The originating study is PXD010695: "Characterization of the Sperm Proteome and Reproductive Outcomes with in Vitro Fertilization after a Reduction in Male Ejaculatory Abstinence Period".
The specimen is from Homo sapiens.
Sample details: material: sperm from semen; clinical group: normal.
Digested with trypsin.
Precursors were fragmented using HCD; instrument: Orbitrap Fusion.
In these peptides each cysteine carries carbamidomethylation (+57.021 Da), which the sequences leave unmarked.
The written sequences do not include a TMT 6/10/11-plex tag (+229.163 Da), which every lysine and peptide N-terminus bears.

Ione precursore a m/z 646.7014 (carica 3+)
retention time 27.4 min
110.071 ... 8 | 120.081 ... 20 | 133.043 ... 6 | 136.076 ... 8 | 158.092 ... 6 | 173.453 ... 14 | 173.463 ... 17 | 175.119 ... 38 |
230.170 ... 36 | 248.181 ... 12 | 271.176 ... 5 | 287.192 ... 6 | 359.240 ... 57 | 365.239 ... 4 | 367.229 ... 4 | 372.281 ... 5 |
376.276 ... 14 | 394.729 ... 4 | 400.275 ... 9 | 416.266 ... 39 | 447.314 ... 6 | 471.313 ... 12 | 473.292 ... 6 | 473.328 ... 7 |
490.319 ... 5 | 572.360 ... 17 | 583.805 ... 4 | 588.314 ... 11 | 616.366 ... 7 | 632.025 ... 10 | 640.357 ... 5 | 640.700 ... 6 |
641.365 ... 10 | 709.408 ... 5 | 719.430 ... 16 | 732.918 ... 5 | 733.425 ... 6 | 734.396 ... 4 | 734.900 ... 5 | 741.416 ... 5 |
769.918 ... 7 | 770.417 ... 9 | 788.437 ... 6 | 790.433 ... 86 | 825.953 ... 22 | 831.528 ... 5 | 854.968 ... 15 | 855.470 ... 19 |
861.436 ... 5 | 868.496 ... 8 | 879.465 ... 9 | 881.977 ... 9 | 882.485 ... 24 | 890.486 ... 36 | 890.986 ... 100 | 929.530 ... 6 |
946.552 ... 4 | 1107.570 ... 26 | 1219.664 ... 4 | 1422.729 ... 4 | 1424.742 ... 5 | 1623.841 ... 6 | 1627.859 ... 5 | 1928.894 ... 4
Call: GLATFCLDKDALR
Estimated confidence: 99%
Other candidates: none
Neutral mass: 1937.082 Da; Residues the ladder does not order: none
Marked peaks: imm. F (120.08); imm. C(cam) (133.04); y(1)-NH3 (158.09); y(1) (175.12); whole tag (230.17); y(2)-NH3 (271.18); b(1) (287.19); y(3) (359.24); a(2) (372.28); b(2) (400.28); y(5)++ (416.27); b(3) (471.31); int(DK) (473.29); b(4) (572.36); precursor-H2O+++ (640.70); b(5) (719.43); b(9)++ (732.92); b(9)++ iso1 (733.43); y(10)++ (734.40); y(10)++ iso1 (734.90); y(11)++ (769.92); y(11)++ iso1 (770.42); b(10)++ (790.43); b(11)++ (825.95); y(5) (831.53); b(6) (879.47); b(12)++ (882.49); y(6)-NH3 (929.53); y(6) (946.55); b(8) (1107.57); y(8) (1219.66)